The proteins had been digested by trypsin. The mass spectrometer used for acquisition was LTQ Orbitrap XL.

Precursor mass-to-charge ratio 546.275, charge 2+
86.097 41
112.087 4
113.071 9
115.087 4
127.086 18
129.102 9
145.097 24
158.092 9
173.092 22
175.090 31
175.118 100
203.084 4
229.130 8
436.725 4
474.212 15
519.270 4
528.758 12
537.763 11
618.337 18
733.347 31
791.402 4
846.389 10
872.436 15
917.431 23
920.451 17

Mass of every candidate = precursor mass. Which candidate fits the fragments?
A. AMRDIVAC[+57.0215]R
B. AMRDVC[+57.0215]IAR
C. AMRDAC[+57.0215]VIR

Answer: B

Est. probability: 99%
Ions assigned: 86.097 (immonium L/I), 112.087 (immonium R-NH3), 158.092 (y1-NH3), 175.090 (a2), 175.118 (y1), 203.084 (b2), 229.130 (y2-NH3), 436.725 (y7-NH3 2+), 474.212 (b4), 519.270 (y4), 537.763 (prec-NH3 2+), 618.337 (y5), 846.389 (b7), 872.436 (y7-NH3), 917.431 (b8)